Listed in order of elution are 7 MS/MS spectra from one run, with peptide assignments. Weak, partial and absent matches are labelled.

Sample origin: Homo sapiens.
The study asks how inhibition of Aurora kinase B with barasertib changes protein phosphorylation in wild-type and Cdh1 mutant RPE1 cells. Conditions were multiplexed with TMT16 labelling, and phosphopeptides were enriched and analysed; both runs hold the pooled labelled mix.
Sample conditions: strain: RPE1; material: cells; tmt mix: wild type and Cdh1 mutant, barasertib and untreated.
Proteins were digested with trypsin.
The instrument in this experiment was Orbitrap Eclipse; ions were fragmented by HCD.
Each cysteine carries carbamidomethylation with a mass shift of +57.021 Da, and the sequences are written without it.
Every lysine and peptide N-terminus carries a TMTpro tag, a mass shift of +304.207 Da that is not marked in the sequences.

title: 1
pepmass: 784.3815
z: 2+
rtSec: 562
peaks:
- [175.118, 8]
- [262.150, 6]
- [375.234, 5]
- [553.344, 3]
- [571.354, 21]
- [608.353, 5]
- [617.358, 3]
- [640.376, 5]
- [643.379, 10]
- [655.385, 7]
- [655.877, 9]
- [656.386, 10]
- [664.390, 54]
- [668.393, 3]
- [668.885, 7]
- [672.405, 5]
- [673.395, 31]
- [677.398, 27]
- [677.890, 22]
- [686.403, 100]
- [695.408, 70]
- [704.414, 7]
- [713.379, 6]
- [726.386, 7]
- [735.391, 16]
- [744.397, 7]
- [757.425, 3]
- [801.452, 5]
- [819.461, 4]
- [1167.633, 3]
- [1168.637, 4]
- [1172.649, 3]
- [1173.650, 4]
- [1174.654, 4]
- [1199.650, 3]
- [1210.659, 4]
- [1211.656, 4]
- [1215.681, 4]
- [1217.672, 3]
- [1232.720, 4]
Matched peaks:
175.118: y1 +R
262.150: y2 +S
375.234: y3 +L
571.354: y5 +PV
553.344: y5-H2O
640.376: y6-H3PO4
735.391: parent-H3PO4++
Leading candidate: T(ph)TSRS(ph)PVLSR - possible, 50% or TTS(ph)RS(ph)PVLSR - unlikely, 20% or TT(ph)SRS(ph)PVLSR - unlikely, 20%
Same sequence; the site is what is uncertain.
Taxon: Homo sapiens

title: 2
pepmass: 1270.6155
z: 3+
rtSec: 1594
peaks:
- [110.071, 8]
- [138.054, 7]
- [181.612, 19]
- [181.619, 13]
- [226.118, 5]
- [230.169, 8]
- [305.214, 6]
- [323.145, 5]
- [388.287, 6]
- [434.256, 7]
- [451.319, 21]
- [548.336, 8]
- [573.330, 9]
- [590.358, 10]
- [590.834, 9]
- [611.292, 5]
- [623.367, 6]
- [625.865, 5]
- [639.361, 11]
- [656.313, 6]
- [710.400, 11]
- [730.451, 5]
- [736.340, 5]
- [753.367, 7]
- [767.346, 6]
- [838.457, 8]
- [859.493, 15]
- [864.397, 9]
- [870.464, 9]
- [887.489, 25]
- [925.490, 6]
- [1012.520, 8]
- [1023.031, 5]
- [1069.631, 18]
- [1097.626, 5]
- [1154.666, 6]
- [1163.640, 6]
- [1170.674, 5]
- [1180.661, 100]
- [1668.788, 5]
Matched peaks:
451.319: y1 +K
623.367: y3 +GD
710.400: y4 +S
838.457: y6 +GA
925.490: y7 +S
1012.520: y8 +S
1668.788: y15
434.256: b1 +E
590.358: b2 +R
887.489: b5 +PAE
1097.626: b7 +PL
548.336: y2-H2O
573.330: b2-NH3
870.464: b5-NH3
1180.661: b8-H3PO4
590.834: b8-H3PO4++
639.361: b9-H3PO4++
859.493: a5
1069.631: a7
226.118: internal QP
323.145: internal GHQ
110.071: imm. H
305.214: intact tag
Leading candidate: ERPAEPLT(ph)PPPSYGHQPQTGSGESSGASGDK - probable, 90%
Formula: C147[13C]14H252N41[15N]4O59P
Cleavages seen: 11 of 30
Taxon: Homo sapiens

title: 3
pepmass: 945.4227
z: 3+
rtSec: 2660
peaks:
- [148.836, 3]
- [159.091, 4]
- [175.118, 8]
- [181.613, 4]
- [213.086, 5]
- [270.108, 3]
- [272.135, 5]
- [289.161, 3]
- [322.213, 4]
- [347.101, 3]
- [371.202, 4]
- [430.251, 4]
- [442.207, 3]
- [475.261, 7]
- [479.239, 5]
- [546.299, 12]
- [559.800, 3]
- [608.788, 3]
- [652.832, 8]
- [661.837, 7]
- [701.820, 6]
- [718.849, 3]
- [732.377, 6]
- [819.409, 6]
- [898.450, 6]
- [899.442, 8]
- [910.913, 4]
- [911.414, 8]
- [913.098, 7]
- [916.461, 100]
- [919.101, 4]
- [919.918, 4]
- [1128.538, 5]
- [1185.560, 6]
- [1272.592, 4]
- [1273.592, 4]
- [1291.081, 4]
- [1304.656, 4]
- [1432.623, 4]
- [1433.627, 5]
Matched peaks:
175.118: y1 +R
289.161: y2 +N
475.261: y4 +SV
546.299: y5 +A
732.377: y6 +W
819.409: y7 +S
916.461: y8 +P
1128.538: y10 +PD
1185.560: y11 +G
1272.592: y12 +S
1432.623: y13 +C
371.202: b3++ +LRS(ph)
479.239: b5++ +SE
608.788: b7++ +VC
701.820: b9++ +AD
272.135: y2-NH3
898.450: y8-H2O
899.442: y8-NH3
322.213: b3-H3PO4++
430.251: b5-H3PO4++
559.800: b7-H3PO4++
1304.656: b9-H3PO4
652.832: b9-H3PO4++
910.913: b14-H3PO4++
213.086: internal PD
270.108: internal GPD
347.101: internal CAD
442.207: internal PSWA
159.091: imm. W
911.414: b14-H3PO4++ 13C
1273.592: y12 13C
1433.627: y13 13C
Leading candidate: LRS(ph)SEVCADCSGPDPSWASVNR - likely, 70% or LRSS(ph)EVCADCSGPDPSWASVNR - unlikely, 30%
Same sequence; the site is what is uncertain.
Taxon: Homo sapiens

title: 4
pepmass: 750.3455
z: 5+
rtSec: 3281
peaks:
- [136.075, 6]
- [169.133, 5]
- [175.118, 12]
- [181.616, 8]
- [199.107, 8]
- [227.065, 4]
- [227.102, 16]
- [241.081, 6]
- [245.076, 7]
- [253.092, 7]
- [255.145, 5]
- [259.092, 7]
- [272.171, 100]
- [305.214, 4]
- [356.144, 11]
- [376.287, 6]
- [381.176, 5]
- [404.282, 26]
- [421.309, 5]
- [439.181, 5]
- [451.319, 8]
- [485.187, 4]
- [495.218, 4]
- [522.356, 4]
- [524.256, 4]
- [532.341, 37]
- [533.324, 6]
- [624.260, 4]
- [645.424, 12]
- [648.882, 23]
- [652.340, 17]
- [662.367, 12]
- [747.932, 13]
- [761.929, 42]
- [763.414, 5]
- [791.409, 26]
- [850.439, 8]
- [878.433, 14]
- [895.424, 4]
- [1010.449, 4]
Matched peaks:
175.118: y1 +R
272.171: y2 +P
524.256: y4 +HD
895.424: y7 +EEI
1010.449: y8 +D
404.282: b1 +V
532.341: b2 +Q
645.424: b3 +I
648.882: b9++
761.929: b11++ +PE
255.145: y2-NH3
376.287: a1
199.107: internal PE-CO
227.065: internal ED-H2O
227.102: internal PE
241.081: internal EE-H2O
245.076: internal ED
253.092: internal HD
259.092: internal EE
439.181: internal PDPE
495.218: internal EIHD
652.340: internal PVSRPD
136.075: imm. Y
305.214: intact tag
Leading candidate: VQIPVSRPDPEPVSDNEEDSY(ph)DEEIHDPR - unlikely, 30% or VQIPVSRPDPEPVS(ph)DNEEDSYDEEIHDPR - unlikely, 30% or VQIPVSRPDPEPVSDNEEDS(ph)YDEEIHDPR - unlikely, 25%
Same sequence; the site is what is uncertain.
Taxon: Homo sapiens

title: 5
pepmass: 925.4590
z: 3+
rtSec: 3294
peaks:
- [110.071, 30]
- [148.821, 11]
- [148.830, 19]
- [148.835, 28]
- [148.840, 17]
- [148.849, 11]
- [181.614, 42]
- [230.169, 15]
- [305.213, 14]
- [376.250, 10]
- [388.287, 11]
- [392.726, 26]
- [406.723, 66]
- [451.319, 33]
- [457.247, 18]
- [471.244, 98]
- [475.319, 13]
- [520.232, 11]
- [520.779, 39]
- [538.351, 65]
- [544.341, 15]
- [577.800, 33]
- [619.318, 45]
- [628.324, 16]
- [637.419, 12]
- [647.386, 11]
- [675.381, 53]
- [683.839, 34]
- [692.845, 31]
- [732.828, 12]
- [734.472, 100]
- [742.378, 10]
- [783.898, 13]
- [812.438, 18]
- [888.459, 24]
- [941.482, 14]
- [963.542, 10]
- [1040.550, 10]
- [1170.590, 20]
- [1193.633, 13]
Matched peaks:
451.319: y1 +K
538.351: y2 +S
637.419: y3 +V
734.472: y4 +P
963.542: y6 +ND
1193.633: y8 +TE
376.250: b1 +A
475.319: b2 +V
520.232: b6++
544.341: b3-H3PO4
675.381: b4-H3PO4
812.438: b5-H3PO4
406.723: b5-H3PO4++
941.482: b6-H3PO4
471.244: b6-H3PO4++
1040.550: b7-H3PO4
520.779: b7-H3PO4++
577.800: b8-H3PO4++
628.324: b9-H3PO4++
692.845: b10-H3PO4++
732.828: b10-H2O++
742.378: b11-H3PO4++
110.071: imm. H
305.213: intact tag
Leading candidate: AVS(ph)MHEVNTEVTENDPVSK - confident, 99%
Formula: C102[13C]14H191N26[15N]4O43PS
Cleavages seen: 9 of 18
Taxon: Homo sapiens

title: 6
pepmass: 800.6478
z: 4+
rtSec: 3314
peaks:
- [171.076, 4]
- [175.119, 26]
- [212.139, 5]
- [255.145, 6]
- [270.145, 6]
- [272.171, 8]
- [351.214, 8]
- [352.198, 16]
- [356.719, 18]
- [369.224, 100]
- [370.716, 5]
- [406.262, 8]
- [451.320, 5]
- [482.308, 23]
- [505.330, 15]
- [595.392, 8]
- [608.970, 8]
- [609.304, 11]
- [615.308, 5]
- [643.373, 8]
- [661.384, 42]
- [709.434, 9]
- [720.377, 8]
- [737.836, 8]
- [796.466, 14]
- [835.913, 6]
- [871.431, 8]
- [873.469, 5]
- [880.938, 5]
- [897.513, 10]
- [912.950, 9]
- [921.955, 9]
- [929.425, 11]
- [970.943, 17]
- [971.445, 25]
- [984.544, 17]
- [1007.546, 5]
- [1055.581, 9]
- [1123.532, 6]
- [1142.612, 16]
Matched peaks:
175.119: y1 +R
272.171: y2 +P
369.224: y3 +P
482.308: y4 +I
595.392: y5 +I
709.434: y6 +N
796.466: y7 +S
897.513: y8 +T
984.544: y9 +S
1055.581: y10 +A
1142.612: y11 +S
406.262: b1 +T
505.330: b2 +V
737.836: b10++
929.425: b15++
255.145: y2-NH3
351.214: y3-H2O
352.198: y3-NH3
661.384: b4-H3PO4
1123.532: b8-H3PO4
970.943: b16-H2O++
971.445: b16-NH3++
Leading candidate: TVSS(ph)PPTS(ph)PRPGSAATVSASTSNIIPPR - likely, 70% or TVS(ph)SPPTS(ph)PRPGSAATVSASTSNIIPPR - unlikely, 15% or TVSS(ph)PPT(ph)SPRPGSAATVSASTSNIIPPR - unlikely, 5%
Same sequence; the site is what is uncertain.
Taxon: Homo sapiens

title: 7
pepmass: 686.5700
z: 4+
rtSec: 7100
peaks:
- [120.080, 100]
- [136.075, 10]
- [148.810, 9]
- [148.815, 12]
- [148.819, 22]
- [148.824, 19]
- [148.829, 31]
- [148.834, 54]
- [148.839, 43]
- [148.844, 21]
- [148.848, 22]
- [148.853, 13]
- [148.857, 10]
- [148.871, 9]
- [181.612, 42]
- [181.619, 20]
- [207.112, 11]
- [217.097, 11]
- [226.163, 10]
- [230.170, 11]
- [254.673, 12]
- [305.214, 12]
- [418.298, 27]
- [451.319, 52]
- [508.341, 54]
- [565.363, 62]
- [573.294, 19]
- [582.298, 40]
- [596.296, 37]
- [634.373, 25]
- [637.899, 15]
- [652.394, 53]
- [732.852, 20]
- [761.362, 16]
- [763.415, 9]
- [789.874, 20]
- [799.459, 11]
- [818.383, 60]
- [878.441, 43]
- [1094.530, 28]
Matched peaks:
451.319: y1 +K
226.163: y1++
508.341: y2 +G
254.673: y2++
565.363: y3 +G
652.394: y4 +S
799.459: y5 +F
418.298: b1 +L
634.373: b3 +TD
763.415: b4 +E
878.441: b5 +D
1094.530: b7-H3PO4
120.080: imm. F
305.214: intact tag
Leading candidate: LTDEDFS(ph)PFGS(ph)GGGLFSGGK - confident, 99%
Formula: C104[13C]14H179N23[15N]4O43P2
Cleavages seen: 9 of 19